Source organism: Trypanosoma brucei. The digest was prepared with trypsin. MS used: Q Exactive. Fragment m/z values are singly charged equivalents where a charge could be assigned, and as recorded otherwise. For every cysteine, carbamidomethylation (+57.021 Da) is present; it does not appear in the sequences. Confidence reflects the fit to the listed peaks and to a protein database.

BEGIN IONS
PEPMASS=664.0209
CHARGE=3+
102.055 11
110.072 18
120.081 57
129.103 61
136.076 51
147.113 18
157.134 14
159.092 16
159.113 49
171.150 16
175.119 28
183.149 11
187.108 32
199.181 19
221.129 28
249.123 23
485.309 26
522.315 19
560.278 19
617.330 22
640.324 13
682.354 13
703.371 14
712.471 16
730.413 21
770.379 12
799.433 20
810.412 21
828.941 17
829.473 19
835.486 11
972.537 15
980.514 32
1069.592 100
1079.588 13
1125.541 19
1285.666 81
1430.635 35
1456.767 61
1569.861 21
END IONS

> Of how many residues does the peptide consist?
19 amino acid residues.

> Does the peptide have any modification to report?
No.

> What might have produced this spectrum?
SVFSLGSATAPHAEIPLHR
Estimated confidence: secure, 99%
Competing matches: none

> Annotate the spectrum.
immonium E = 102.055, immonium H = 110.072, immonium F = 120.081, a2 = 159.113, y1 = 175.119, b2 = 187.108, y4 = 522.315, y16^2 = 828.941, y7 = 835.486, y8 = 972.537, y9 = 1069.592, y14 = 1456.767, y15 = 1569.861